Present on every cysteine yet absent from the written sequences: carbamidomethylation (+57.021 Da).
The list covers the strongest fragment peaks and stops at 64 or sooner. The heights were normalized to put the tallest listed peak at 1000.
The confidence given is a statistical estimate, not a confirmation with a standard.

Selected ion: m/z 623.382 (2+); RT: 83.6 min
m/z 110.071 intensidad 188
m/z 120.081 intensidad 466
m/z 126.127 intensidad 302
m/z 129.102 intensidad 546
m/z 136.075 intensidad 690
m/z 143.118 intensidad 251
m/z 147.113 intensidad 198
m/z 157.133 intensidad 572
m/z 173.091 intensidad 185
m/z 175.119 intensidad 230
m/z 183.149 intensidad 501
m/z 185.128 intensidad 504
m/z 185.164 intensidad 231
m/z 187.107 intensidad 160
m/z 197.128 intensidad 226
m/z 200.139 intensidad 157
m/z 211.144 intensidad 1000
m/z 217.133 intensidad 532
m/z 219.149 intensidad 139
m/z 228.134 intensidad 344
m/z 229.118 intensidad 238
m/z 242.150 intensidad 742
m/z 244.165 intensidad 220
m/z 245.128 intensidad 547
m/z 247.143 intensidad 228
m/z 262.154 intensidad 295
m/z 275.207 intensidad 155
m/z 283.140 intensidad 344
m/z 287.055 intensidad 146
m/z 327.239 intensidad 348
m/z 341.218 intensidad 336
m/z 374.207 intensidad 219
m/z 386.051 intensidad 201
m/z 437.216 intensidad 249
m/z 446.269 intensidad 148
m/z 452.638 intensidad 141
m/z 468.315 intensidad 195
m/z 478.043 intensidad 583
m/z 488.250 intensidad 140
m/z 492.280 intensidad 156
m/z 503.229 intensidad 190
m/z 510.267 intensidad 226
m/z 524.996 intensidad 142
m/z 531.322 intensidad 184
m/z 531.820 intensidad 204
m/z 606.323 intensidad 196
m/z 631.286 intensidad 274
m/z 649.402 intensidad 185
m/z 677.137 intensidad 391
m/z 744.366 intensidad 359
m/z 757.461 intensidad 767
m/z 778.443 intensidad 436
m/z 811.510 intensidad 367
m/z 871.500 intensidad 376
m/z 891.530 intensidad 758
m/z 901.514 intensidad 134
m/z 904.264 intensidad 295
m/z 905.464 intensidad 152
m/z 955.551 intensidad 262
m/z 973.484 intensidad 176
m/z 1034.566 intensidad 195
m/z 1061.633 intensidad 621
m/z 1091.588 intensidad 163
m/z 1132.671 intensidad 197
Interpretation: LAGLLENFIKK
Confidence in the match: 0.99
Other contenders: none found
Modifications: none
Molecular formula: C59H100N14O15
Calculated monoisotopic mass: 1244.7493 Da
Matched intensity: 30%
Bond coverage: 8 of 10
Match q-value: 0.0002
Ion assignments:
ion	m/z
y7	891.530
b3	242.150
y9	1061.633
a2	157.133
y1-H2O	129.102
b2	185.128
imm F	120.081
y6	778.443
y9(2+) iso1	531.820
y1	147.113
y10	1132.671
b5	468.315
y5	649.402
y9(2+)	531.322
y2	275.207
y7(2+)	446.269

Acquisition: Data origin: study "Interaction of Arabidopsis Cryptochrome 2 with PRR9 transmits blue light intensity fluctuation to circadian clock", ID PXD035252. This one is from Arabidopsis thaliana. The sample: genotype: PRR9:PRR9-GFP transgenic; material: seedlings; treatment: blue light 40 µmol m-2 s-1; time: 5 h blue light from ZT0 (ZT5); medium: MS medium with 3% sucrose; extract: GFP-Trap immunoprecipitation of PRR9-GFP, on-bead trypsin digest. Proteolysis was carried out with trypsin. Tandem mass spectra were obtained on Orbitrap Fusion Lumos by means of HCD fragmentation.